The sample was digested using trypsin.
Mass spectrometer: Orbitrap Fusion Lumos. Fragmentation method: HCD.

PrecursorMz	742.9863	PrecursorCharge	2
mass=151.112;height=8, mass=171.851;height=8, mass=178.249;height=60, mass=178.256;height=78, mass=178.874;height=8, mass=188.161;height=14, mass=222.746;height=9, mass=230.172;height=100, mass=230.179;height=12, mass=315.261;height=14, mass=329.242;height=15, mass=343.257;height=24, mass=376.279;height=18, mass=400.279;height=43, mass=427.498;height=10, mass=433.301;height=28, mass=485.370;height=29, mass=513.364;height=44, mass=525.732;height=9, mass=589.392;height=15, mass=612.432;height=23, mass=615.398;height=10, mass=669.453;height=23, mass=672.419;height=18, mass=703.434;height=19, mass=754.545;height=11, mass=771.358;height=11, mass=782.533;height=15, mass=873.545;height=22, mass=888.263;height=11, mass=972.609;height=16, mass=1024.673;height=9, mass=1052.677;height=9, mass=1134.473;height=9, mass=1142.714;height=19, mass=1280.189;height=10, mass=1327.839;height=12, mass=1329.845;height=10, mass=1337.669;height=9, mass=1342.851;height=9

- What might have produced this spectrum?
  {"(+229.16)-IGIVGINGVGK(+229.16)": "confident"}

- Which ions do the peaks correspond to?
  230.172 [tag ion] | 315.261 [a_1] | 343.257 [b_1] | 376.279 [y_1] | 400.279 [b_2] | 433.301 [y_2] | 485.370 [a_3] | 513.364 [b_3] | 589.392 [y_4] | 612.432 [b_4] | 669.453 [b_5] | 703.434 [y_5] | 754.545 [a_6] | 782.533 [b_6] | 873.545 [y_7] | 972.609 [y_8] | 1024.673 [a_9] | 1052.677 [b_9] | 1142.714 [y_10]

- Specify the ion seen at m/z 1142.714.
  Identity of m/z 1142.714: y_10 - the last 10 residues (GIVGINGVGK), charge 1+.

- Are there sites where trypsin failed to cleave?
  No site was missed.

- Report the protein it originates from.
  ABC transporter related (Dhaf_1085, B8FZS1), residues 16 to 26.